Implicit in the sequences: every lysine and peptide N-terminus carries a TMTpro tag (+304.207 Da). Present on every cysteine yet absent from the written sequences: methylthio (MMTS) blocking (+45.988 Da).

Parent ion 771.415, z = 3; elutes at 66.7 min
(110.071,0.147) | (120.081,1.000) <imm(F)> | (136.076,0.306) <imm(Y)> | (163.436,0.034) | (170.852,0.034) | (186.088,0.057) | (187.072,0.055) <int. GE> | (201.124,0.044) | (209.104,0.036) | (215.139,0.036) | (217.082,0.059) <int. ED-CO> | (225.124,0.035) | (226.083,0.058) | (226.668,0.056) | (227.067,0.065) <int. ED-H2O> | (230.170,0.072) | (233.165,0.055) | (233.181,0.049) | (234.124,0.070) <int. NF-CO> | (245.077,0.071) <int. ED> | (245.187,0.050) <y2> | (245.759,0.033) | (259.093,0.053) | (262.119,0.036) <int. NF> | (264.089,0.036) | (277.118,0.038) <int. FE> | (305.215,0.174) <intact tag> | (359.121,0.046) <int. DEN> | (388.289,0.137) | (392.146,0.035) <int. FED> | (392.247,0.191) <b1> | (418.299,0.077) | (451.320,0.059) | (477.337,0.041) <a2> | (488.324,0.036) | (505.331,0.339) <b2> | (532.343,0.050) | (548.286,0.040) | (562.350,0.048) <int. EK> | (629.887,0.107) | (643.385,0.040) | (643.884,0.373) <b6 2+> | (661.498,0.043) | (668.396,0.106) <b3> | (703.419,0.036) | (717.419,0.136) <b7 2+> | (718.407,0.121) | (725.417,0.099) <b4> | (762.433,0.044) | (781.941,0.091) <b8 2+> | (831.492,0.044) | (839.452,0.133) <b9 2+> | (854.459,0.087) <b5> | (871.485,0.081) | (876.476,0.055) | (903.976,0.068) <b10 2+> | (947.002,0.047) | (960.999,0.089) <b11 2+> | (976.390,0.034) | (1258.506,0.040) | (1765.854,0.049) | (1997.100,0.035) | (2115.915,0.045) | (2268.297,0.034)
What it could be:
1. SIYGEKFEDENFIL [99%]
Modifications: only the fixed ones; Matched intensity: 65%; Backbone bonds with an ion: 12 of 13; Protein: Peptidyl-prolyl cis-trans isomerase A (PPIA, P62937); Species: Homo sapiens; Neutral mass: 2311.223 Da; Cleavage: one end was not made by the enzyme

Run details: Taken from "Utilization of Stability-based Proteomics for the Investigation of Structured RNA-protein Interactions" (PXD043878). The specimen is from Homo sapiens. Experimental condition: strain: LNCaP; material: nuclear lysate. Digestion enzyme: trypsin. Fragmentation: HCD; instrument: Orbitrap Exploris 480.